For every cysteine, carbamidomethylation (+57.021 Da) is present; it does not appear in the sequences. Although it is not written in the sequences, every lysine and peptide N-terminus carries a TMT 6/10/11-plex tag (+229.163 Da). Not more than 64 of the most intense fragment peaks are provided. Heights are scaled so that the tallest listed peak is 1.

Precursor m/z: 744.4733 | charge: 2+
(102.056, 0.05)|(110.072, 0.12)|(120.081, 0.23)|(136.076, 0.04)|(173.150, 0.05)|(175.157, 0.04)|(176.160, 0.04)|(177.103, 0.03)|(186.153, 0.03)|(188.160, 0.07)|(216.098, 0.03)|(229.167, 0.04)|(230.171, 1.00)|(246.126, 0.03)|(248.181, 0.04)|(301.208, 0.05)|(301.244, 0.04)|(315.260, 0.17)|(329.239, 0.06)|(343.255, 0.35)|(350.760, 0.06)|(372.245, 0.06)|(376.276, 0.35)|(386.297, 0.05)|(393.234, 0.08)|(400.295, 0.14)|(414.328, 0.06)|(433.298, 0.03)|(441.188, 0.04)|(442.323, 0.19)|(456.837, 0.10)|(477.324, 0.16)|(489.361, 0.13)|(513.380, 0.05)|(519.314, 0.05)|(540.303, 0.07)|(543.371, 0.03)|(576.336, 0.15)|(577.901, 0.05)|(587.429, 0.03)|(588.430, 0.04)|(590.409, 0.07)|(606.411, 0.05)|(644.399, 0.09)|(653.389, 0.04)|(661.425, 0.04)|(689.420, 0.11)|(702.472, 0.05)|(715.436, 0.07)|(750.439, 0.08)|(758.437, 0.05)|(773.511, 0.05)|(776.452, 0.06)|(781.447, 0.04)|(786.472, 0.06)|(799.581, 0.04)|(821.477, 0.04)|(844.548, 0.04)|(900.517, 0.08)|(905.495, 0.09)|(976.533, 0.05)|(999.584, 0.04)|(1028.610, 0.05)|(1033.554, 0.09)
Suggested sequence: LVW[Oxidation]AANVLK
Confidence in the match: 90%
Runners-up: nothing close
Modified residues: oxidation on W3; Elemental formula: C65[13C]8H120N14[15N]2O16; Theoretical neutral mass: 1486.9277 Da; Mass error: +2.9 ppm; Bond coverage: 8 of 8; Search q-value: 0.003; Protein's organism: Mus musculus; Stretches of unproven order: none
Fragment annotation: intact tag (230.17), a_1+ (315.26), b_1+ (343.26), y_1+ (376.28), a_2+ (414.33), b_2+ (442.32), y_2+ (489.36), y_3+ (588.43), b_3+ (644.40), y_4+ (702.47), b_4+ (715.44), y_5+ (773.51), b_5+ (786.47), y_6+ (844.55), b_6+ (900.52), b_7+ (999.58)

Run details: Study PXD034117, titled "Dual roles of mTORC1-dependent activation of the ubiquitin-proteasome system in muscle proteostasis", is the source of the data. Organism of origin: Mus musculus. Conditions of this sample: material: skeletal muscle. Cleavage enzyme: trypsin. MS instrument: Q Exactive HF.